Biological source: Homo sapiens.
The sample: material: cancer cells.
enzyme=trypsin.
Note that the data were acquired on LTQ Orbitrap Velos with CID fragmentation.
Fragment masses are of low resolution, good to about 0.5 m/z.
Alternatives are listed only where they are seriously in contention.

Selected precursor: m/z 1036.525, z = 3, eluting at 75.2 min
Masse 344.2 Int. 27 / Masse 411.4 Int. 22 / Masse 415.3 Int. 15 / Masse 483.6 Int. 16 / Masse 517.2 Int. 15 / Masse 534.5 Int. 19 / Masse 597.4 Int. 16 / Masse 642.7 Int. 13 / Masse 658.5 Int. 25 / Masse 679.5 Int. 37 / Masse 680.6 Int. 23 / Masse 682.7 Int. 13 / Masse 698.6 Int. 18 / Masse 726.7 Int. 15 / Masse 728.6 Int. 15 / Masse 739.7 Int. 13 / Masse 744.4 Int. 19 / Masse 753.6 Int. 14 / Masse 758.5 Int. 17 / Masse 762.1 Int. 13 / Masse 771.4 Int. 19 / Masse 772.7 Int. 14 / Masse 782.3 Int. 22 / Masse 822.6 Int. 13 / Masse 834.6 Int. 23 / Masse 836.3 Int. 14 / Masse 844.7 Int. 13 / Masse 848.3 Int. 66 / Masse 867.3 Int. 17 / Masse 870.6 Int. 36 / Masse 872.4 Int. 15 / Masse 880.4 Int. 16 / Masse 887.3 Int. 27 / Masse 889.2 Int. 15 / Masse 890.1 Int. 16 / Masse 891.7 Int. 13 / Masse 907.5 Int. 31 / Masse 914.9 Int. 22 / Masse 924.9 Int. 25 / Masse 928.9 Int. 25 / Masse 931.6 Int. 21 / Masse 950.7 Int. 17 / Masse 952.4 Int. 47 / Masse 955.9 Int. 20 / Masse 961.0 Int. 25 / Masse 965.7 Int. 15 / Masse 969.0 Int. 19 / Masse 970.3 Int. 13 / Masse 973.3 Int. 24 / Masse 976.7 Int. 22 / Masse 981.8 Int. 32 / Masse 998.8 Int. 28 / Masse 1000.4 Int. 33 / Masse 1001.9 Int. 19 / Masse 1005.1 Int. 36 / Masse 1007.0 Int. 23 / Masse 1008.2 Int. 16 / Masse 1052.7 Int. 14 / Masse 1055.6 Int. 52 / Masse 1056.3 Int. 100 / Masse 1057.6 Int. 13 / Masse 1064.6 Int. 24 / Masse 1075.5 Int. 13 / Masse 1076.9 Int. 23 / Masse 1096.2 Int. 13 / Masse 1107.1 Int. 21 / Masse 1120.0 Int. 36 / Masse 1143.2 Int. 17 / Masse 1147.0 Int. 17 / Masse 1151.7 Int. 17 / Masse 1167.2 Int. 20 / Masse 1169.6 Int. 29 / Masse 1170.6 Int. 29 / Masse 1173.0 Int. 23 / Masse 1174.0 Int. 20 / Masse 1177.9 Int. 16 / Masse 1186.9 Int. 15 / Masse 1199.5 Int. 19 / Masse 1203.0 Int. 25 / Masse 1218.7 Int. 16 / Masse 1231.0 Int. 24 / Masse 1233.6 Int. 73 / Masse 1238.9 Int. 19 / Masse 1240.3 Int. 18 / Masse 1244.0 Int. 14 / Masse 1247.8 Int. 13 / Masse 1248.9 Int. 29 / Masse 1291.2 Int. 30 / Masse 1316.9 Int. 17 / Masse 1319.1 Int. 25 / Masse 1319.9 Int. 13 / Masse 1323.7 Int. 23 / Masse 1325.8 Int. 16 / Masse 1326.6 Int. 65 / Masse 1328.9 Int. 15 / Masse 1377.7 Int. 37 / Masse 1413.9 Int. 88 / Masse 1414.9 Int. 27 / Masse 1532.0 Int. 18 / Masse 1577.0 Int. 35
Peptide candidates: {"IDDIADGAVKPPPNKYPIFFFGTHETAF": 0.80}
Precursor neutral mass: 3106.553 Da
Fragment annotation:
344.2	b3
771.4	b8
848.3	b16^2+
870.6	b9
998.8	b10
1055.6	y18^2+
1120.0	y19^2+
1233.6	y22^2+
1316.9	y11
1326.6	y24^2+
1413.9	y12
1414.9	y12 13C
1532.0	b15
1577.0	y13